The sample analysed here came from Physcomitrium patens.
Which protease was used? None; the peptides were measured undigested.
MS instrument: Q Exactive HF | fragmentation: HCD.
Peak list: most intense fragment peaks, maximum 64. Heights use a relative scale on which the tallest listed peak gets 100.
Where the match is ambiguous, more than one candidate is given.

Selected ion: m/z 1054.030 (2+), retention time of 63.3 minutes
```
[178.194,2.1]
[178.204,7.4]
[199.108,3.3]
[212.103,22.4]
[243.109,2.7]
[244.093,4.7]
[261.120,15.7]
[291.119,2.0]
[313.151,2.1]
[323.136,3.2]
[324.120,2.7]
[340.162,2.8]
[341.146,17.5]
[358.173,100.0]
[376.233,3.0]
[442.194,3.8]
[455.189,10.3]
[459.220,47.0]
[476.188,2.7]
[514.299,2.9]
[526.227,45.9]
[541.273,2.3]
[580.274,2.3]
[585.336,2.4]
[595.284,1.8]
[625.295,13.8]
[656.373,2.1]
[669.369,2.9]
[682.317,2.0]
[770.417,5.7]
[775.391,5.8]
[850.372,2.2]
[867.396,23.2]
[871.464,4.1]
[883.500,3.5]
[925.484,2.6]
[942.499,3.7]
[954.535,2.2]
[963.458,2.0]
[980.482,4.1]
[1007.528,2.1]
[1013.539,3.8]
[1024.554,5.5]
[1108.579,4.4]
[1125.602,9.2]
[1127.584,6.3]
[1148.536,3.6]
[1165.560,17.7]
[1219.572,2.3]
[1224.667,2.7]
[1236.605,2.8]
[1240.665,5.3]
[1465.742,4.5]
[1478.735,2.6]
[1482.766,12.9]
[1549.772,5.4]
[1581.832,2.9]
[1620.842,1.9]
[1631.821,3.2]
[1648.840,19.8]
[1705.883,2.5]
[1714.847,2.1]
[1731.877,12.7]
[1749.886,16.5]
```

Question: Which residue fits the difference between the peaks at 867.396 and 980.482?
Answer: The peaks are 113.086 apart, matching leucine or isoleucine (L/I) with residue mass 113.084.

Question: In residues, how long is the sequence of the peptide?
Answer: 21 residues in total.

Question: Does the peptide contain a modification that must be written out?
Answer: Yes, it bears cyclisation to pyroglutamate on the N-terminus.

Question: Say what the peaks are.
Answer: 261.12: y2+ | 358.17: y3+ | 459.22: y4+ | 871.46: y8+ | 942.50: y9+ | 1013.54: y10+ | 1127.58: y11+ | 1240.67: y12+ | 1482.77: y15+ | 1581.83: y16+ | 341.15: b3+ | 455.19: b4+ | 526.23: b5+ | 625.30: b6+ | 682.32: b7+ | 867.40: b9+ | 980.48: b10+ | 1165.56: b12+ | 1236.61: b13+ | 1478.74: b15+ | 1549.77: b16+ | 775.39: b16++ | 1648.84: b17+ | 1749.89: b18+ | 243.11: y2-H2O+ | 244.09: y2-NH3+ | 340.16: y3-H2O+ | 442.19: y4-NH3+ | 1465.74: y15-NH3+ | 323.14: b3-H2O+ | 324.12: b3-NH3+ | 850.37: b9-NH3+ | 963.46: b10-NH3+ | 1148.54: b12-NH3+ | 1219.57: b13-NH3+ | 1631.82: b17-NH3+ | 1731.88: b18-H2O+ | 313.15: a3+ | 1620.84: a17+ | 199.11: internal TP | 212.10: internal PN

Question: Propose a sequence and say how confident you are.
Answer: [-17.0265]-QTQNAVGNALNAAKNAVTPNQ - high, 99%

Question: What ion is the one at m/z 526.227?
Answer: The m/z 526.227 peak is b5+, meaning the first 5 residues (QTQNA), charge 1+.

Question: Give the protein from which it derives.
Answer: Uncharacterized protein (LOC112290713, A9S6V7), residues 119 to 139.